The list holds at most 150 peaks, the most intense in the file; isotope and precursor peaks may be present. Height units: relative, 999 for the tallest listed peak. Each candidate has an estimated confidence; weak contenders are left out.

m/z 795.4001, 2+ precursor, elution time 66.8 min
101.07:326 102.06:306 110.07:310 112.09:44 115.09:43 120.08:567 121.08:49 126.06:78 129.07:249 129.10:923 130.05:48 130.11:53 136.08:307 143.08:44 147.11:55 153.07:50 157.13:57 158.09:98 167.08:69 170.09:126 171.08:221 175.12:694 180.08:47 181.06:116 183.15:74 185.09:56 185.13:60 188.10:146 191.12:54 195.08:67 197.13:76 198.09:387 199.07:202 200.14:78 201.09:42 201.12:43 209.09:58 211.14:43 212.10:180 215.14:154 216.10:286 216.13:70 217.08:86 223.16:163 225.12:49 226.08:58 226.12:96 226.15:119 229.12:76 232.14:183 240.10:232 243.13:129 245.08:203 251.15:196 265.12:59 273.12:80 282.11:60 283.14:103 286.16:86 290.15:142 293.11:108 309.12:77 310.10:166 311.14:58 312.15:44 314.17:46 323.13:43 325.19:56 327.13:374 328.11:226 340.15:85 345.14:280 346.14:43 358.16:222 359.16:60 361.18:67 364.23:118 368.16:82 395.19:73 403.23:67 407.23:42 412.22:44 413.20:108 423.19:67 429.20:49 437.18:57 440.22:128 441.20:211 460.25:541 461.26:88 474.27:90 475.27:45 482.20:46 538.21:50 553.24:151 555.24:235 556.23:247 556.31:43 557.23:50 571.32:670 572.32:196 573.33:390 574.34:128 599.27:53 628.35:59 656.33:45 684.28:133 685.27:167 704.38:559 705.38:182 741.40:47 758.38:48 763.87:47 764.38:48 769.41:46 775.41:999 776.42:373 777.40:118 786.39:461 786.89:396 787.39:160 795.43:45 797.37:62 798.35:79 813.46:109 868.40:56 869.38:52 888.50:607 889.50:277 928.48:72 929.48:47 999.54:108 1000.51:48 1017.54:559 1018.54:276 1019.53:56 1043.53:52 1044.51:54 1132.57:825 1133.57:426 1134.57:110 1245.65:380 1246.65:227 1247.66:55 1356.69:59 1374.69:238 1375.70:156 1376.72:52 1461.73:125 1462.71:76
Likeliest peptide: QSELDELAMLGIDR (99%)
Formula: C66H112N18O25S
Precursor error: +5.6 ppm
Taxon: Drosophila melanogaster
Stretches of unproven order: none
Annotated peaks: 101.07 = a(1) | 102.06 = immonium E | 112.09 = immonium R-NH3 | 157.13 = int(LA-CO) | 158.09 = y(1)-NH3 | 175.12 = y(1) | 185.13 = int(LA) | 188.10 = a(2) | 198.09 = b(2)-H2O | 199.07 = b(2)-NH3 | 201.12 = int(LD-CO) | 215.14 = int(EL-CO) | 216.10 = b(2) | 217.08 = int(SE) | 225.12 = int(EL-H2O) | 229.12 = int(LD) | 243.13 = int(EL) | 245.08 = int(DE) | 273.12 = y(2)-NH3 | 290.15 = y(2) | 314.17 = int(ELA) | 327.13 = b(3)-H2O | 328.11 = b(3)-NH3 | 340.15 = int(ELD-H2O) | 345.14 = b(3) | 346.14 = b(3) M+1 | 358.16 = int(ELD) | 359.16 = int(ELD) M+1 | 403.23 = y(3) | 429.20 = int(DELA) | 440.22 = b(4)-H2O | 441.20 = b(4)-NH3 | 460.25 = y(4) | 461.26 = y(4) M+1 | 555.24 = b(5)-H2O | 556.23 = b(5)-NH3 | 556.31 = y(5)-NH3 | 557.23 = b(5)-NH3 M+1 | 573.33 = y(5) | 574.34 = y(5) M+1 | 684.28 = b(6)-H2O | 685.27 = b(6)-NH3 | 704.38 = y(6) | 705.38 = y(6) M+1 | 775.41 = y(7) | 776.42 = y(7) M+1 | 786.39 = precursor-H2O²⁺ | 786.89 = precursor-H2O²⁺ M+1 | 787.39 = precursor-H2O²⁺ M+2 | 797.37 = b(7)-H2O | 798.35 = b(7)-NH3 | 868.40 = b(8)-H2O | 869.38 = b(8)-NH3 | 888.50 = y(8) | 889.50 = y(8) M+1 | 1000.51 = y(9)-NH3 | 1017.54 = y(9) | 1018.54 = y(9) M+1 | 1132.57 = y(10) | 1133.57 = y(10) M+1 | 1134.57 = y(10) M+2 | 1245.65 = y(11) | 1246.65 = y(11) M+1 | 1247.66 = y(11) M+2 | 1356.69 = y(12)-H2O | 1374.69 = y(12) | 1375.70 = y(12) M+1 | 1376.72 = y(12) M+2 | 1461.73 = y(13)

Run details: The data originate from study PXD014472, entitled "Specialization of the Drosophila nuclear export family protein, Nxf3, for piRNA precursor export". The material is from Drosophila melanogaster. Ovaries from about 100 w1118 flies lysed in RIPA buffer, Nxf3 immunoprecipitated with an antibody on protein A/G magnetic beads, trypsin-digested on beads, analysed on a Q Exactive HF and searched with SequestHT in Proteome Discoverer 2.2. Sample conditions: strain: w1118; material: ovary; genotype: wild type (control); time: 3-5 days old; treatment: Nxf3 immunoprecipitation; extract: anti-Nxf3 immunoprecipitate, on-bead trypsin digest. Proteins were subjected to digestion with trypsin. Data were collected with HCD fragmentation on Q Exactive HF.